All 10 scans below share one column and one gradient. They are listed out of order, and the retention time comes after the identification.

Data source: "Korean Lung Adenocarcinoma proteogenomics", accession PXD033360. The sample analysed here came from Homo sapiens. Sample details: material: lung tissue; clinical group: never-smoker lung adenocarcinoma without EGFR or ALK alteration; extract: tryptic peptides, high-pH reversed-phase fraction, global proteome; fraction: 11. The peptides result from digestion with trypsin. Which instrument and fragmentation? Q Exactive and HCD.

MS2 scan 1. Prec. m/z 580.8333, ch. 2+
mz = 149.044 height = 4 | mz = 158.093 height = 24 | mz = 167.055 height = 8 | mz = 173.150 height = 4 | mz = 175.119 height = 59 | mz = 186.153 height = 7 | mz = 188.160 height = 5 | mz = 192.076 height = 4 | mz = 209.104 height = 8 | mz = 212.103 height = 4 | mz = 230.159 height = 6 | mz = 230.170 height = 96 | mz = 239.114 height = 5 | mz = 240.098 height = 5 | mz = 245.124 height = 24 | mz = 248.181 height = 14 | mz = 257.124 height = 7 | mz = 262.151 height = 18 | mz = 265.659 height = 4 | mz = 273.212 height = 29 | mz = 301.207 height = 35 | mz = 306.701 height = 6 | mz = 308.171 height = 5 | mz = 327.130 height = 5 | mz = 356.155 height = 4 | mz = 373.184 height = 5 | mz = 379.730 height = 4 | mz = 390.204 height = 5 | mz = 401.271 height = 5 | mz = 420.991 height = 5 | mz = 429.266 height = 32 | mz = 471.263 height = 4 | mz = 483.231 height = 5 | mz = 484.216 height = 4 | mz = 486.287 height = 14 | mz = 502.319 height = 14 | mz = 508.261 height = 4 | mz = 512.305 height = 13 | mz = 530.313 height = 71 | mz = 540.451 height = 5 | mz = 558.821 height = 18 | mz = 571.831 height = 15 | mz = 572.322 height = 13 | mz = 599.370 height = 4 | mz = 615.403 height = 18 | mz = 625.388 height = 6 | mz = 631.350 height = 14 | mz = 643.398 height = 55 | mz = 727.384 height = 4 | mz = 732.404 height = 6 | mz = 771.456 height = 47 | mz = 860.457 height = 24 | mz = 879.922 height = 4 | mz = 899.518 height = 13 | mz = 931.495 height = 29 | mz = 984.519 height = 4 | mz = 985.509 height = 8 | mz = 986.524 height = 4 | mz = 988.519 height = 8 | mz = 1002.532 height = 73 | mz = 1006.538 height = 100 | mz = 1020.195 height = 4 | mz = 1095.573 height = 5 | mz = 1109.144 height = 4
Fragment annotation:
y1: 175.119
y2: 262.151
y5: 631.350
y6: 732.404
y7: 860.457
b1: 301.207
b2: 429.266
b3: 530.313
b4: 643.398
b5: 771.456
b6: 899.518
y1-17: 158.093
y2-17: 245.124
y3-17: 373.184
b3-18: 512.305
b4-18: 625.388
a1: 273.212
a2: 401.271
a3: 502.319
a4: 615.403
precursor-18(2+): 571.831
precursor-17(2+): 572.322
int QQ: 257.124
intact tag: 230.170
Hits:
* (tmt)-AQTLQQSR, probability 0.99
RT (min): 79.7

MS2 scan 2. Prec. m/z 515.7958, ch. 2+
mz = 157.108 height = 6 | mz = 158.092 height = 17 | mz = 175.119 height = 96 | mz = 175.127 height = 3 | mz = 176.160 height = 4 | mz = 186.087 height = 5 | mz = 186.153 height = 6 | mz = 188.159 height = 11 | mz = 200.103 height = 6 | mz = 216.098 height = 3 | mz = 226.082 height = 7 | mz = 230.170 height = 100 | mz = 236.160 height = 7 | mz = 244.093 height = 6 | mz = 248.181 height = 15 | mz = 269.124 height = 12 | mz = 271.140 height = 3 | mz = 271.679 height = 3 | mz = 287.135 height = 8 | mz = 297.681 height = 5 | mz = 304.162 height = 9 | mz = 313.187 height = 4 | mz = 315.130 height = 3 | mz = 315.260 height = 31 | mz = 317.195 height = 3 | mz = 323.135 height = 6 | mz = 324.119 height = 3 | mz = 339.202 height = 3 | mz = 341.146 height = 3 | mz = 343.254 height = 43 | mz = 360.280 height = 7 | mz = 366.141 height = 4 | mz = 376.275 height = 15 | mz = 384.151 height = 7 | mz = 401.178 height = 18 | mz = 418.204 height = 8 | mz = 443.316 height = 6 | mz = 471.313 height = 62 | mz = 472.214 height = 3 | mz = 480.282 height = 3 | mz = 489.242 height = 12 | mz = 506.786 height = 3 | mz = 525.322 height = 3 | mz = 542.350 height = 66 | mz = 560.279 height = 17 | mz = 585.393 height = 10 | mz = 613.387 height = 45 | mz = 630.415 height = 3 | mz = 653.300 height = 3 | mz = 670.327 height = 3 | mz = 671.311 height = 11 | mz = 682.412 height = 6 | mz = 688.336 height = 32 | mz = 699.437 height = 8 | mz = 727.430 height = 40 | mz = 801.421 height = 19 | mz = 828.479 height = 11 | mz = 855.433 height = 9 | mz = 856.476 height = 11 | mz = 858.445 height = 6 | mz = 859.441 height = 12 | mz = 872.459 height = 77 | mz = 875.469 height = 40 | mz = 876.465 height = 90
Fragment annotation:
y1: 175.119
y2: 304.162
y3: 418.204
y4: 489.242
y5: 560.279
y6: 688.336
b1: 343.254
b2: 471.313
b3: 542.350
b4: 613.387
b5: 727.430
b6: 856.476
y1-18: 157.108
y1-17: 158.092
y2-17: 287.135
y3-17: 401.178
y4-17: 472.214
y6-18: 670.327
y6-17: 671.311
b3-17: 525.322
a1: 315.260
a2: 443.316
a4: 585.393
a5: 699.437
a6: 828.479
precursor-18(2+): 506.786
int AN: 186.087
int QA: 200.103
int NE-28: 216.098
int NE-18: 226.082
int NE: 244.093
int QAA: 271.140
int ANE: 315.130
intact tag: 230.170
Hits:
* (tmt)-LQAANER, probability 0.99
RT (min): 84.0

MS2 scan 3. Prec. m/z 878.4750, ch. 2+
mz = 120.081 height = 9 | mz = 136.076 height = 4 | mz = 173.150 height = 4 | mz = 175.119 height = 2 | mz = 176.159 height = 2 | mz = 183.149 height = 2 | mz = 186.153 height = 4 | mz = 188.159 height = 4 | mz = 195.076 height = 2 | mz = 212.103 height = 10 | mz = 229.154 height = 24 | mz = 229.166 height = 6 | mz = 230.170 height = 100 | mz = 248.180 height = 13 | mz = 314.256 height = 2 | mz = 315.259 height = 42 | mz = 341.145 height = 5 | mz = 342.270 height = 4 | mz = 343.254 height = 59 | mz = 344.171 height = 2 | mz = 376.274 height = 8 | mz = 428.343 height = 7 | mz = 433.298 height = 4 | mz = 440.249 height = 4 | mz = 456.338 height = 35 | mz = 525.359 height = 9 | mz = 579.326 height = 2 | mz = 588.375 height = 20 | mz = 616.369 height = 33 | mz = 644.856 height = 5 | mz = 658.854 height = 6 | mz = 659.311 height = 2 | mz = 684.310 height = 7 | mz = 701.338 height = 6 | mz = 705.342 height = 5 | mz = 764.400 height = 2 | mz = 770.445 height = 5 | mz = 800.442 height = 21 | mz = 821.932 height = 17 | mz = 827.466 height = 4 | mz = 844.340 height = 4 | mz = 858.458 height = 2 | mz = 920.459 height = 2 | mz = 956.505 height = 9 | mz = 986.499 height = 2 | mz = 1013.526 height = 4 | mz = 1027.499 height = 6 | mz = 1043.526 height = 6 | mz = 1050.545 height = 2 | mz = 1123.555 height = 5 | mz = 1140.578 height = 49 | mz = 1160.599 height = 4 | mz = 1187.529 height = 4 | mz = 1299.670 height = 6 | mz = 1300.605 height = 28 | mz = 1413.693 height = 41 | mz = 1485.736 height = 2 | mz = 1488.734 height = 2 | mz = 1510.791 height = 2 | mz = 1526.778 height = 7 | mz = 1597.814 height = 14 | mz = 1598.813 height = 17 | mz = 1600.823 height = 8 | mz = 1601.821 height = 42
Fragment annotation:
y2: 229.154
y4: 440.249
y7: 800.442
y9: 986.499
y10: 1043.526
y11: 1140.578
y12: 1300.605
y13: 1413.693
b1: 343.254
b2: 456.338
b3: 616.369
b5: 770.445
b6: 827.466
b7: 956.505
b8: 1013.526
b9: 1160.599
b10(2+): 658.854
b12(2+): 764.400
y5-17: 579.326
y11-17: 1123.555
b10-17: 1299.670
a1: 315.259
a2: 428.343
a3: 588.375
int PN: 212.103
int PGGE: 341.145
imm(F): 120.081
intact tag: 230.170
Hits:
* (tmt)-ILC(cam)PGGEGFRPNPI, probability 0.99
RT (min): 154.3

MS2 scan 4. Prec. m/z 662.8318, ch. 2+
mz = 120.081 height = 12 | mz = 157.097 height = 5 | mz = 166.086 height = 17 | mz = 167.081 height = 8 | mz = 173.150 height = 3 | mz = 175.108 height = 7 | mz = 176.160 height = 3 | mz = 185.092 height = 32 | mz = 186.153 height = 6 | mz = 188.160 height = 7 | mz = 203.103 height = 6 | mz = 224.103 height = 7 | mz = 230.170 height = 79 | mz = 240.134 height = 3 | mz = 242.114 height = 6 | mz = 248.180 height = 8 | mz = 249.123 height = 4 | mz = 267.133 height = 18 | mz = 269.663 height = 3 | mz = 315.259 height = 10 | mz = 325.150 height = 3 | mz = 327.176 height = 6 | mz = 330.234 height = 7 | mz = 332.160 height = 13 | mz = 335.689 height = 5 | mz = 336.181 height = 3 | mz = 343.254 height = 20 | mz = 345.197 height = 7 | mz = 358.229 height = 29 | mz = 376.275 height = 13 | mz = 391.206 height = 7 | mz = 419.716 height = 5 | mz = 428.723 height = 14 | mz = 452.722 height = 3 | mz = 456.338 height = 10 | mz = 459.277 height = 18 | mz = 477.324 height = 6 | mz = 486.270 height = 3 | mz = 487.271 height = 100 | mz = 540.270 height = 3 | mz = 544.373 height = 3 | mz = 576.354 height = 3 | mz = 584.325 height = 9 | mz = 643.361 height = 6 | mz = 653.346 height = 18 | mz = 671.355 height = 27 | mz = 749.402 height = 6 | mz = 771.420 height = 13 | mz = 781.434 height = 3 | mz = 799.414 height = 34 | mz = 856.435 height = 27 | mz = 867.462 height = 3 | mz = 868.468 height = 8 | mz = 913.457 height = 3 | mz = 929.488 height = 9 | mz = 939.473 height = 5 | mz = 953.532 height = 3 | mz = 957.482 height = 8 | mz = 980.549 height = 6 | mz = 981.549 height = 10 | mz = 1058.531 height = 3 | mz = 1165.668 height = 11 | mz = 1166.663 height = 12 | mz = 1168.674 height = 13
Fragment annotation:
y1: 166.086
y2: 267.133
b1: 358.229
b2: 487.271
b3: 584.325
b4: 671.355
b5: 799.414
b6: 856.435
b7: 957.482
b8: 1058.531
y2-18: 249.123
b4-18: 653.346
b7-18: 939.473
a1: 330.234
a2: 459.277
a4: 643.361
a5: 771.420
a7: 929.488
int PS-28: 157.097
int PS-18: 167.081
int TT-28: 175.108
int PS: 185.092
int TT: 203.103
imm(F): 120.081
intact tag: 230.170
Hits:
* (tmt)-QEPSQGTTTF, probability 0.99
RT (min): 119.1

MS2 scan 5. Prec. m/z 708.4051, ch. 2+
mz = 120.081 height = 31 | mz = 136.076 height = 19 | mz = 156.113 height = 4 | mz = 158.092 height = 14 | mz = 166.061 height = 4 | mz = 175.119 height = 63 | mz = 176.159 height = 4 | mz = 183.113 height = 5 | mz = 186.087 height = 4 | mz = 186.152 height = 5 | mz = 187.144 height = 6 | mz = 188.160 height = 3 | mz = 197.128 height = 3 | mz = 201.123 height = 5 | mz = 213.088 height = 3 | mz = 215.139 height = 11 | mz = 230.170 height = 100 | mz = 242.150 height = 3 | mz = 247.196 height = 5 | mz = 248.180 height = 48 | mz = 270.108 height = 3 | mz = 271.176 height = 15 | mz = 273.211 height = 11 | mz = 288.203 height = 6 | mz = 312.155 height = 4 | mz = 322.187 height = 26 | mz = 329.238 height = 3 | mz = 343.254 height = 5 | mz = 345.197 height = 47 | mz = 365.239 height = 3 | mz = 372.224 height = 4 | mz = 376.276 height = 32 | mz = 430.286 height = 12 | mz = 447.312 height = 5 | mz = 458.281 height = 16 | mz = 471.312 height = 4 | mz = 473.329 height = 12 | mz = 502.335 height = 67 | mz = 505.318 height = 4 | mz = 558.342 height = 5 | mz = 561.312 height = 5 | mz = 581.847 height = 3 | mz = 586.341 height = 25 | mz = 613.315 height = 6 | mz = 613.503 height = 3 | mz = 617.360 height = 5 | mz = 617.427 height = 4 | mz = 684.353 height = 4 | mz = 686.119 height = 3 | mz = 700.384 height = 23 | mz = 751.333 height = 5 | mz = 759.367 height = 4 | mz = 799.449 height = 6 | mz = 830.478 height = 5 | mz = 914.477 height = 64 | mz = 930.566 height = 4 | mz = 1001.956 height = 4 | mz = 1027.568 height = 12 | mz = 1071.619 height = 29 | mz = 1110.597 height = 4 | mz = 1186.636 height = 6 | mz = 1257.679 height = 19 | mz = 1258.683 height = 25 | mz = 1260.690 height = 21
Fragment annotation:
y1: 175.119
y2: 288.203
y4: 502.335
y5: 617.360
y7: 830.478
y9: 1071.619
b1: 345.197
b2: 458.281
b3: 586.341
b4: 700.384
b5: 799.449
b6: 914.477
b7: 1027.568
y1-17: 158.092
y2-17: 271.176
y3-17: 372.224
b8-18: 1110.597
a2: 430.286
a3: 558.342
int IT-28: 187.144
int IT-18: 197.128
int IT: 215.139
int LQ: 242.150
intact tag: 230.170
Hits:
* (tmt)-DLQNVN(deam)ITLR, probability 0.99
RT (min): 145.2

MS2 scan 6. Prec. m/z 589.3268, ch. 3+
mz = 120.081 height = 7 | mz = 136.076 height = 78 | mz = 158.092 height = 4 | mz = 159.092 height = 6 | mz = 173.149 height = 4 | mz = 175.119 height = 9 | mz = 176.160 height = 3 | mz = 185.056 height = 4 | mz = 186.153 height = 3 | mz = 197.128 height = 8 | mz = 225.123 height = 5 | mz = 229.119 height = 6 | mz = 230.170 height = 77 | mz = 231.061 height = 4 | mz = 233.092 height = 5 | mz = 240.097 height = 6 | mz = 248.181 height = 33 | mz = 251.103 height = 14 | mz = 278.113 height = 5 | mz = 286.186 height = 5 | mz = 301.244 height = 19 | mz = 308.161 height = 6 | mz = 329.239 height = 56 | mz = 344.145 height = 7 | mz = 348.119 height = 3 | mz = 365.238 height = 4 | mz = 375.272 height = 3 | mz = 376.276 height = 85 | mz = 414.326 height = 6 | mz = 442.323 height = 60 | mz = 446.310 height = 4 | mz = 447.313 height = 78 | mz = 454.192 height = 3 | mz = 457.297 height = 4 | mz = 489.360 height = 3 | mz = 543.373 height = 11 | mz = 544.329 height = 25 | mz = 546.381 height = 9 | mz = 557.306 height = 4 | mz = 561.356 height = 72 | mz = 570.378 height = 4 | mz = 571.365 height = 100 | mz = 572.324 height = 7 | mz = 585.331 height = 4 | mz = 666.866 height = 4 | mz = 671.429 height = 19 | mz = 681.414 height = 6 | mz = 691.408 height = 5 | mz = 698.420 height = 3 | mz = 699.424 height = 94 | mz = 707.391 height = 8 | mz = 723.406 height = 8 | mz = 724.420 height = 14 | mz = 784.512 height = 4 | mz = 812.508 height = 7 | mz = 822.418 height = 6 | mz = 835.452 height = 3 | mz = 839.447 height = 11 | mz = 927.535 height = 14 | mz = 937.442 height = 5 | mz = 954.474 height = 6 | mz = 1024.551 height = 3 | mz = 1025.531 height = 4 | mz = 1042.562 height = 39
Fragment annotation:
y1: 376.276
y2: 447.313
y3: 561.356
y4: 724.420
y5: 839.447
y6: 954.474
b1: 329.239
b2: 442.323
b3: 571.365
b4: 699.424
b5: 812.508
b6: 927.535
b7: 1042.562
y3-17: 544.329
y4-17: 707.391
y5-17: 822.418
y6-17: 937.442
b4-18: 681.414
b7-18: 1024.551
b7-17: 1025.531
a1: 301.244
a2: 414.326
a3: 543.373
a4: 671.429
a5: 784.512
int LD: 229.119
int DD: 231.061
int YN: 278.113
int LDD: 344.145
imm(Y): 136.076
intact tag: 230.170
Hits:
* (tmt)-VLEQLDDYNAK(tmt), probability 0.99
RT (min): 151.0

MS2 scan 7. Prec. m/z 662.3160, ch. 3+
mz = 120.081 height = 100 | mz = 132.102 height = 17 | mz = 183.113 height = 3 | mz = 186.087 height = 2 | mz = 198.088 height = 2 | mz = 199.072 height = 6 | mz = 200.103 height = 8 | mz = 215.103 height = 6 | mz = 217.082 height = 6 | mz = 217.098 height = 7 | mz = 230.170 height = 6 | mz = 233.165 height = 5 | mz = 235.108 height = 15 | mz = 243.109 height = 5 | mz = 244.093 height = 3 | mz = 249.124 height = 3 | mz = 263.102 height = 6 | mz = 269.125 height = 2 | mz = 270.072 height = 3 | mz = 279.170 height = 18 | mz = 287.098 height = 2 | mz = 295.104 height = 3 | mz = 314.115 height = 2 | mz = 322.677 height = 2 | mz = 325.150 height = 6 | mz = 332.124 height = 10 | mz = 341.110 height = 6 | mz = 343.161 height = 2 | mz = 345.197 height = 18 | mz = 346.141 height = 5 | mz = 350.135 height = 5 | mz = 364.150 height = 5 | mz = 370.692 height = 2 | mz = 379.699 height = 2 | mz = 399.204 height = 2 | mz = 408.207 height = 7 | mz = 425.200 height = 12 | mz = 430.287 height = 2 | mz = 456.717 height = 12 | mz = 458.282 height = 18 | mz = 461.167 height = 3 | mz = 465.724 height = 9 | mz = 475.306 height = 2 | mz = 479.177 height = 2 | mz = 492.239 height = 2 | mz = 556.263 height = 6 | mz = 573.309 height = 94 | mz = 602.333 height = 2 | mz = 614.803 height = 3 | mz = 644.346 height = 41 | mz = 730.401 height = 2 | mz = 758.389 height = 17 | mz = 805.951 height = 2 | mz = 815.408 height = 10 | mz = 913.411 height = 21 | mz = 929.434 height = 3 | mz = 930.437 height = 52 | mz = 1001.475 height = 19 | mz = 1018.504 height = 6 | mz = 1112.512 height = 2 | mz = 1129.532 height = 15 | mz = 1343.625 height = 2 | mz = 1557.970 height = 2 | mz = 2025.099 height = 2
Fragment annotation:
y1: 132.102
y2: 279.170
b1: 345.197
b2: 458.282
b3: 573.309
b4: 644.346
b5: 758.389
b6: 815.408
b7: 930.437
b8: 1001.475
b9: 1129.532
b11: 1343.625
b7-17: 913.411
b9-17: 1112.512
a2: 430.287
int AN: 186.087
int SE-18: 199.072
int AQ: 200.103
int VD: 215.103
int SE: 217.082
int FS-18: 217.098
int FS: 235.108
int ANG: 243.109
int GDA: 244.093
int DF: 263.102
int NGD: 287.098
int DFS-18: 332.124
int QVD: 343.161
int FSE-18: 346.141
int DFS: 350.135
int FSE: 364.150
int DFSE: 479.177
imm(F): 120.081
intact tag: 230.170
Hits:
* (tmt)-DLDANGDAQVDFSEFI, probability 0.99
RT (min): 180.6

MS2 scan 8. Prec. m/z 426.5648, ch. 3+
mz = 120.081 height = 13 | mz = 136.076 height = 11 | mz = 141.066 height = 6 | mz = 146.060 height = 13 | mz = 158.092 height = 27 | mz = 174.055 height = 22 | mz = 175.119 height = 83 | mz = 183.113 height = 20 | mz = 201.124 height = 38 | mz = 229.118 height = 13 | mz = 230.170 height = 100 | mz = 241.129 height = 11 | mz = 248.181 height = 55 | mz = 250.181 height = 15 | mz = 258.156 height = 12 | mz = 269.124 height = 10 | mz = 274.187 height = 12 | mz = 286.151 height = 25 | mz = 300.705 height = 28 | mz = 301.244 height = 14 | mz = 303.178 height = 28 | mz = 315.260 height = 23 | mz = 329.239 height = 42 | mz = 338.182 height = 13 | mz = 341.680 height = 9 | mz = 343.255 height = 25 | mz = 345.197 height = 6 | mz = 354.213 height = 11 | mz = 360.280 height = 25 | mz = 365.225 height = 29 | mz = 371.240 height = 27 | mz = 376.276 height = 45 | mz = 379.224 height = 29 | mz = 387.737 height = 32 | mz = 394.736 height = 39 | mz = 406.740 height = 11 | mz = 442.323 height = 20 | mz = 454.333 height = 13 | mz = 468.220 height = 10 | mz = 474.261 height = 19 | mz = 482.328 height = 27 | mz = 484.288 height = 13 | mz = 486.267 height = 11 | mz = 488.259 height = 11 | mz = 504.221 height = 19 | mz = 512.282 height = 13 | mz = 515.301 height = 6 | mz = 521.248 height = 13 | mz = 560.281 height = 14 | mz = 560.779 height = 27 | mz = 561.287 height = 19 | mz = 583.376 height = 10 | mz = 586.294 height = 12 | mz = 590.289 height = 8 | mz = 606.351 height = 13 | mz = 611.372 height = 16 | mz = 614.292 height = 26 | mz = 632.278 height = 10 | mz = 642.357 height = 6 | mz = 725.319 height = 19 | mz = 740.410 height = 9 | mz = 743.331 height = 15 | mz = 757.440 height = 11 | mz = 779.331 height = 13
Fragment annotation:
y1: 175.119
y2: 303.178
y3: 521.248
y5: 779.331
y6(2+): 468.220
b1: 343.255
b2(2+): 250.181
b4: 757.440
b4(2+): 379.224
b5(2+): 488.259
y1-17: 158.092
y2-17: 286.151
y3-17: 504.221
y4-18: 632.278
b2-17: 482.328
b3-17: 611.372
b4-17: 740.410
a1: 315.260
intact tag: 230.170
Hits:
* (tmt)-LREEW(diox)QR, probability 0.90
RT (min): 98.4

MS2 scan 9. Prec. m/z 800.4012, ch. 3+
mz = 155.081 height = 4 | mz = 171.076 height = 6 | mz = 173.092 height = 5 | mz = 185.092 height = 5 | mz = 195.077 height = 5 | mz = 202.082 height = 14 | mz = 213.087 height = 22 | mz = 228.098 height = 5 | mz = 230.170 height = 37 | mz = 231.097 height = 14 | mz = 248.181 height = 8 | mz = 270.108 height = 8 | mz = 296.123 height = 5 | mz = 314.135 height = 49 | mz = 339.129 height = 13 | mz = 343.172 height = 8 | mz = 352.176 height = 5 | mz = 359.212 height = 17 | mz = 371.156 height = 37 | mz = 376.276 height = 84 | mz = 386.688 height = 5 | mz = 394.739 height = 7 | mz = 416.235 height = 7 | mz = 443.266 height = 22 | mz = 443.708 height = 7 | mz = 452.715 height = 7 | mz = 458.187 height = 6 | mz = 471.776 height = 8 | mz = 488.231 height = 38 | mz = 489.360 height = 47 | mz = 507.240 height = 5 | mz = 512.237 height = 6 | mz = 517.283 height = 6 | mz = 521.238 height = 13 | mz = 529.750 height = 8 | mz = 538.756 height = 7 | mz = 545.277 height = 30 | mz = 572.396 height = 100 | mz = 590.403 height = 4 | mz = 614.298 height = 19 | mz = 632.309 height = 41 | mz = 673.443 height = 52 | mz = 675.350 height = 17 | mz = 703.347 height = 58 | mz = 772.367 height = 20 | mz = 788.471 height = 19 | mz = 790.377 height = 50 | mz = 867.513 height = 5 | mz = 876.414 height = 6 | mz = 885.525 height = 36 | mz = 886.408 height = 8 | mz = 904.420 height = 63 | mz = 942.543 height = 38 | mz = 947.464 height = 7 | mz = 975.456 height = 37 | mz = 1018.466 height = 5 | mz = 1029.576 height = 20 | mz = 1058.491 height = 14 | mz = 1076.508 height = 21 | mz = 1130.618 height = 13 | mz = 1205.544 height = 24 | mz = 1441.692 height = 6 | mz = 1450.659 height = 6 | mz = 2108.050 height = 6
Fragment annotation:
y1: 376.276
y2: 489.360
y3: 590.403
b1: 359.212
b2: 416.235
b3: 545.277
b4: 632.309
b5: 703.347
b6: 790.377
b7: 904.420
b8: 975.456
b9: 1076.508
b10: 1205.544
b13: 1450.659
y3-18: 572.396
y4-64: 673.443
y5-64: 788.471
y6-64: 885.525
y7-64: 942.543
y8-64: 1029.576
y9-64: 1130.618
b4-18: 614.298
b6-18: 772.367
b7-18: 886.408
b9-18: 1058.491
a3: 517.283
a5: 675.350
a8: 947.464
int GP: 155.081
int AT: 173.092
int PD-28: 185.092
int SN: 202.082
int PD: 213.087
int TE: 231.097
int GPD: 270.108
intact tag: 230.170
Hits:
* (tmt)-EGESASNATETSGPDM(ox)TIK(tmt), probability 0.85
* (tmt)-EGESASNATETSGP(ox)DMTIK(tmt), probability 0.05
RT (min): 93.9

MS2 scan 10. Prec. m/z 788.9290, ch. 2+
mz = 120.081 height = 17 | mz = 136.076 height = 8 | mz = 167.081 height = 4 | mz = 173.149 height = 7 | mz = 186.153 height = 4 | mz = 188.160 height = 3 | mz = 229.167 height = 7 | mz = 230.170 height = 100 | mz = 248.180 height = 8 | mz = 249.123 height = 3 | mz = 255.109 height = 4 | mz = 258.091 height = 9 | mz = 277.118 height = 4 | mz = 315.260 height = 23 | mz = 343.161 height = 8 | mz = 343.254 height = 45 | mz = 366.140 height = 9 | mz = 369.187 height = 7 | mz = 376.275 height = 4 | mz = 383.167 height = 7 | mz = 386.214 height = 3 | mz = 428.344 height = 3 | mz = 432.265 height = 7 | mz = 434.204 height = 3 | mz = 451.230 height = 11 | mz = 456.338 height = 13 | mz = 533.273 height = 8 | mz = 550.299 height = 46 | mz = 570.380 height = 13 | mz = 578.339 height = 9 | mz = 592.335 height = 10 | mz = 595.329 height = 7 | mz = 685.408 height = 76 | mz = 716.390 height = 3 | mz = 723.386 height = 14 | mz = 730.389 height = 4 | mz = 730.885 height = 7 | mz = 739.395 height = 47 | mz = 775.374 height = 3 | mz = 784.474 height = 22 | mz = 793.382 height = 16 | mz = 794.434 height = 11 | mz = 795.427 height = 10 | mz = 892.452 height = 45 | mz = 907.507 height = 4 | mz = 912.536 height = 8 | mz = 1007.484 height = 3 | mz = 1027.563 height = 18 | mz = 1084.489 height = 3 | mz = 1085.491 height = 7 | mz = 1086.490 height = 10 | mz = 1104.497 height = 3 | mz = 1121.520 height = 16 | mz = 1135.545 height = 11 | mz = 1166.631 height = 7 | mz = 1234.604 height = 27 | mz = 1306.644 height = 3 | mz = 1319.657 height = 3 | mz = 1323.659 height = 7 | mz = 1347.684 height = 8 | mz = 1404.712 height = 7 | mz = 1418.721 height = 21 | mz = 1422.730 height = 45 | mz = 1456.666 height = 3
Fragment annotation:
y4: 550.299
y6: 793.382
y7: 892.452
y8: 1007.484
y9: 1121.520
y10: 1234.604
b1: 343.254
b2: 456.338
b3: 570.380
b4: 685.408
b5: 784.474
b6: 912.536
b7: 1027.563
b8(2+): 592.335
b10(2+): 730.389
y4-17: 533.273
y6-18: 775.374
y9-17: 1104.497
b8-17: 1166.631
a1: 315.260
a2: 428.344
int FE-28: 249.123
int FE: 277.118
int LND: 343.161
imm(F): 120.081
intact tag: 230.170
Hits:
* (tmt)-ILNDVQDRFEV, probability 0.99
RT (min): 161.2